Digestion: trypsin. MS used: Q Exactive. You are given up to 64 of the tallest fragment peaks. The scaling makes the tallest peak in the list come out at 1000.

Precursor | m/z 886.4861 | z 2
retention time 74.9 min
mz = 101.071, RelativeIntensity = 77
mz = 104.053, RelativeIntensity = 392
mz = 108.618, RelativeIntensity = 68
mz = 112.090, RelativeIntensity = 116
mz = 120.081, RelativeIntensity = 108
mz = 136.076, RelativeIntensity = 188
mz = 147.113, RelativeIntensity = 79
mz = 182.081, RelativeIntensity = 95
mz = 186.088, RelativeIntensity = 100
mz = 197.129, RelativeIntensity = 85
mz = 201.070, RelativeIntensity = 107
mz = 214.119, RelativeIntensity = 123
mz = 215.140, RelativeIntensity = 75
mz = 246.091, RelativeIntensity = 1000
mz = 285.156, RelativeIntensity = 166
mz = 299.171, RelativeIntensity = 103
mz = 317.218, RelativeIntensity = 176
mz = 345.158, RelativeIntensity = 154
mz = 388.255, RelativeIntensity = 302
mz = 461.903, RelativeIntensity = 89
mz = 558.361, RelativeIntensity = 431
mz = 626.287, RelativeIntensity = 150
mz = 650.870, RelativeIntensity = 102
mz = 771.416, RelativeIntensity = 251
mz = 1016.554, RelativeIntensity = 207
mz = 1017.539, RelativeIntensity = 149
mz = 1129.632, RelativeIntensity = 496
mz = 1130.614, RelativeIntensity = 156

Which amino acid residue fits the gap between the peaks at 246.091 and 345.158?
With a residue mass of 99.068, valine (V) matches the gap of 99.067.

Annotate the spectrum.
y1+ at 147.113, y3+ at 317.218, y4+ at 388.255, y6+ at 558.361, y10+ at 1016.554, y11+ at 1129.632, b2+ at 246.091, b3+ at 345.158, b6-NH3+ at 626.287, int(GQ) at 186.088, int(NV) at 214.119, int(VGQ) at 285.156, int(GQI) at 299.171, immonium Q at 101.071, immonium M at 104.053

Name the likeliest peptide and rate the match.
{"MNVGQILESELGLAGLK": 0.99}

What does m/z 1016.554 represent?
m/z 1016.554 = y10+; the last 10 residues (ESELGLAGLK), charge 1+.

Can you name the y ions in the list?
y1, y3, y4, y6, y10 and y11.